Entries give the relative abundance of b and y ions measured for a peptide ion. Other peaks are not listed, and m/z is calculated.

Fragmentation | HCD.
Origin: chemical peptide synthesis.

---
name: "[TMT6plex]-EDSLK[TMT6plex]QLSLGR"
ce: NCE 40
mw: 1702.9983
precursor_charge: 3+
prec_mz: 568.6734
mz: [175.12, 232.14, 345.22, 359.21, 432.26, 474.24, 515.83, 516.31, 545.34, 561.27, 572.37, 580.34, 615.89, 636.88, 673.40, 674.36, 680.40, 736.94, 765.45]
intensity: [810, 160, 140, 270, 300, 870, 180, 880, 250, 400, 90, 940, 1000, 440, 560, 210, 670, 110, 540]
ion: ["y1+", "y2+", "y3+", "b1+", "y4+", "b2+", "y7++", "b5++", "y5+", "b3+", "y8++", "b6++", "y9++", "b7++", "y6+", "b4+", "b8++", "b9++", "b10++"]

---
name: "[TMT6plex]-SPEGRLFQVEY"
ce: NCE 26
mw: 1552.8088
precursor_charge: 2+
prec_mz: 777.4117
mz: [182.08, 311.12, 317.20, 378.71, 410.19, 435.26, 508.79, 543.30, 572.82, 619.31, 622.35, 686.87, 756.42, 869.50, 1011.53, 1016.57, 1144.63, 1237.62, 1243.70]
intensity: [20, 20, 370, 30, 20, 20, 20, 220, 150, 30, 250, 1000, 80, 30, 260, 20, 40, 580, 40]
ion: ["y1+", "y2+", "b1+", "b5++", "y3+", "b6++", "b7++", "b3+", "b8++", "y10++", "b9++", "b10++", "b5+", "b6+", "y8+", "b7+", "b8+", "y10+", "b9+"]

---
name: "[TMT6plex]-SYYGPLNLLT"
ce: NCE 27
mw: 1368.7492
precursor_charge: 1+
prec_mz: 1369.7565
mz: [317.20, 480.27, 643.33, 670.41, 700.35, 727.43, 797.40, 890.50, 910.49, 1024.53, 1053.56, 1137.61, 1250.70]
intensity: [30, 100, 270, 40, 210, 60, 20, 60, 220, 410, 40, 720, 1000]
ion: ["b1+", "b2+", "b3+", "y6+", "b4+", "y7+", "b5+", "y8+", "b6+", "b7+", "y9+", "b8+", "b9+"]

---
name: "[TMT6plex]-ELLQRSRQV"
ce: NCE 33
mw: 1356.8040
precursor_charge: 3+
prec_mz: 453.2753
mz: [118.09, 246.14, 323.19, 359.21, 387.22, 402.25, 435.27, 443.76, 472.30, 478.79, 489.28, 500.31, 556.84, 585.38, 713.44]
intensity: [80, 30, 40, 420, 40, 50, 210, 30, 1000, 60, 240, 200, 150, 260, 40]
ion: ["y1+", "y2+", "y5++", "b1+", "y6++", "y3+", "b5++", "y7++", "b2+", "b6++", "y4+", "y8++", "b7++", "b3+", "b4+"]

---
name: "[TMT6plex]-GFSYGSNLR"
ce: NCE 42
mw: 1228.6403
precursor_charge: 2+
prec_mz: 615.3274
mz: [175.12, 287.19, 288.20, 402.25, 434.26, 489.28, 521.29, 546.30, 684.36, 709.36, 741.38, 796.39, 828.41, 942.45, 943.46]
intensity: [1000, 350, 170, 50, 290, 50, 640, 130, 250, 120, 410, 160, 310, 330, 250]
ion: ["y1+", "b1+", "y2+", "y3+", "b2+", "y4+", "b3+", "y5+", "b4+", "y6+", "b5+", "y7+", "b6+", "b7+", "y8+"]

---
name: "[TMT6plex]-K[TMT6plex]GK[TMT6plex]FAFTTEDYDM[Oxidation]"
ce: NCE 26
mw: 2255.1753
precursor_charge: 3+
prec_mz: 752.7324
mz: [166.05, 281.08, 294.22, 444.14, 501.36, 559.17, 574.89, 587.43, 610.41, 683.94, 734.47, 784.99, 849.51, 907.03, 988.56, 1046.07]
intensity: [968, 1000, 32, 226, 65, 97, 97, 32, 161, 258, 290, 194, 322, 903, 581, 806]
ion: ["y1+", "y2+", "b1++", "y3+", "b3++", "y4+", "b4++", "b1+", "b5++", "b6++", "b7++", "b8++", "b9++", "b10++", "b11++", "b12++"]

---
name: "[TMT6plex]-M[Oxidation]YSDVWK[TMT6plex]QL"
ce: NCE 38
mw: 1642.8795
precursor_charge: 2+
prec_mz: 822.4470
mz: [260.16, 377.21, 509.30, 540.27, 617.42, 627.30, 692.87, 742.33, 756.90, 803.50, 841.40, 902.57, 1017.59, 1027.48, 1104.63, 1267.69]
intensity: [50, 575, 75, 75, 1000, 75, 250, 375, 150, 850, 225, 950, 300, 75, 375, 425]
ion: ["y2+", "b1+", "y6++", "b2+", "y3+", "b3+", "b7++", "b4+", "b8++", "y4+", "b5+", "y5+", "y6+", "b6+", "y7+", "y8+"]

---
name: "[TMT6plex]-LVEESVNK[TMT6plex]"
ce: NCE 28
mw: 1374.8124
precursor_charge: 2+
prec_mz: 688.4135
mz: [343.25, 376.28, 442.32, 490.32, 571.37, 589.39, 676.42, 700.41, 787.44, 805.46, 886.51, 934.50, 1000.55, 1033.57]
intensity: [1000, 560, 600, 430, 480, 390, 600, 340, 440, 340, 220, 530, 190, 520]
ion: ["b1+", "y1+", "b2+", "y2+", "b3+", "y3+", "y4+", "b4+", "b5+", "y5+", "b6+", "y6+", "b7+", "y7+"]

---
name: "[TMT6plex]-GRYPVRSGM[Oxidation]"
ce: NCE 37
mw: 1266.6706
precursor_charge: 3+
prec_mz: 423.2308
mz: [166.05, 222.15, 223.07, 287.19, 303.68, 352.21, 401.74, 443.29, 466.21, 479.79, 551.82, 565.28, 662.33, 703.41, 802.48, 825.39]
intensity: [144, 1000, 21, 144, 206, 124, 340, 82, 52, 41, 299, 72, 186, 31, 62, 31]
ion: ["y1+", "b2++", "y2+", "b1+", "b3++", "b4++", "b5++", "b2+", "y4+", "b6++", "b8++", "y5+", "y6+", "b4+", "b5+", "y7+"]

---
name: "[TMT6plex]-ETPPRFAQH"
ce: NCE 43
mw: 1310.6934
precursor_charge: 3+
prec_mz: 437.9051
mz: [156.08, 355.17, 359.21, 405.74, 460.26, 479.27, 514.79, 557.31, 578.82, 654.37, 755.39, 852.45, 953.50]
intensity: [1000, 20, 340, 320, 600, 70, 50, 30, 10, 40, 60, 40, 20]
ion: ["y1+", "y3+", "b1+", "b5++", "b2+", "b6++", "b7++", "b3+", "b8++", "b4+", "y6+", "y7+", "y8+"]

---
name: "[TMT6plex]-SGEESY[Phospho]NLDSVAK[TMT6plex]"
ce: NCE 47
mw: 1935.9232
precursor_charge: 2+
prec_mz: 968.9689
mz: [317.20, 374.22, 376.28, 447.31, 503.27, 546.38, 632.31, 633.41, 719.34, 748.44, 861.52, 962.37, 975.57, 1076.41, 1189.50, 1304.52]
intensity: [600, 500, 880, 690, 1000, 140, 660, 410, 370, 100, 50, 50, 40, 120, 30, 40]
ion: ["b1+", "b2+", "y1+", "y2+", "b3+", "y3+", "b4+", "y4+", "b5+", "y5+", "y6+", "b6+", "y7+", "b7+", "b8+", "b9+"]

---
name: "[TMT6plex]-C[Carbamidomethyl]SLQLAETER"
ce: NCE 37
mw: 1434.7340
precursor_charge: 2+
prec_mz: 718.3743
mz: [175.12, 304.16, 359.69, 390.20, 405.21, 477.23, 534.25, 590.32, 605.29, 718.37, 831.46, 846.43, 902.50, 959.52, 1031.54, 1046.55, 1132.59, 1261.63]
intensity: [140, 13, 21, 53, 56, 46, 11, 57, 22, 1000, 67, 25, 60, 25, 43, 56, 13, 31]
ion: ["y1+", "y2+", "y6++", "b1+", "y3+", "b2+", "y4+", "b3+", "y5+", "y6+", "b5+", "y7+", "b6+", "y8+", "b7+", "y9+", "b8+", "b9+"]

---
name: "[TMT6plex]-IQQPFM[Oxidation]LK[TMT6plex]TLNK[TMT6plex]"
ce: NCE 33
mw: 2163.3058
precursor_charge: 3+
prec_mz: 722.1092
mz: [343.25, 376.28, 471.31, 490.32, 531.36, 587.90, 599.37, 603.40, 661.42, 704.45, 730.94, 781.46, 783.48, 838.00, 843.49, 847.51, 895.03, 911.54, 1061.71, 1103.61]
intensity: [987, 300, 675, 363, 300, 425, 1000, 375, 88, 575, 425, 175, 875, 137, 112, 150, 112, 400, 75, 62]
ion: ["b1+", "y1+", "b2+", "y2+", "y5++", "y6++", "b3+", "y3+", "y7++", "y4+", "b8++", "b9++", "y9++", "b10++", "b5+", "y10++", "b11++", "y11++", "y5+", "b7+"]

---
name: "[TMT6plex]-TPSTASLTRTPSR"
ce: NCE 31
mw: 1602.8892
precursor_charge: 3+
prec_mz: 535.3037
mz: [175.12, 331.22, 359.20, 415.75, 460.25, 494.78, 515.30, 572.83, 616.35, 623.35, 637.35, 687.39, 715.40, 774.42]
intensity: [545, 455, 182, 45, 227, 91, 182, 182, 273, 91, 1000, 227, 682, 318]
ion: ["y1+", "b1+", "y3+", "y7++", "y4+", "y9++", "b3+", "b9++", "y5+", "b10++", "y12++", "b5+", "b12++", "b6+"]